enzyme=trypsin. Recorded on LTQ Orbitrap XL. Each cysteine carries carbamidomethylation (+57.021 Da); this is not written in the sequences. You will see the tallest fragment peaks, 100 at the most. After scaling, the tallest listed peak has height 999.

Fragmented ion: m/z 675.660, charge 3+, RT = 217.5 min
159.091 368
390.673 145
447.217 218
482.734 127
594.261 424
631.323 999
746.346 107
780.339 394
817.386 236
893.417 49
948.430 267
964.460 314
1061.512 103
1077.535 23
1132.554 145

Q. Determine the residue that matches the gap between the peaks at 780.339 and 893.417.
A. Peak-to-peak difference 113.078; matches leucine or isoleucine (L/I), residue mass 113.084.

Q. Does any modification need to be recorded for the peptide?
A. No, there is none to report.

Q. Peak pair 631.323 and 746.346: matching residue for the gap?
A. The gap equals 115.023 and corresponds to aspartate (D), which has a residue mass of 115.027.

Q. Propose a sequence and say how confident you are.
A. HADAAQWLAIMADPEVMR (good)

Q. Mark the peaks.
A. 159.09 (imm(W)), 390.67 (b7++), 447.22 (b8++), 482.73 (b9++), 594.26 (b6+), 631.32 (y5+), 746.35 (y6+), 780.34 (b7+), 817.39 (y7+), 893.42 (b8+), 948.43 (y8+), 964.46 (b9+), 1061.51 (y9+), 1077.54 (b10+), 1132.55 (y10+)

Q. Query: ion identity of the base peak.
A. The ion at m/z 631.323 is y5+, corresponding to the last 5 residues (PEVMR), charge 1+.

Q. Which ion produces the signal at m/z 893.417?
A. m/z 893.417 represents b8+, namely the first 8 residues (HADAAQWL), charge 1+.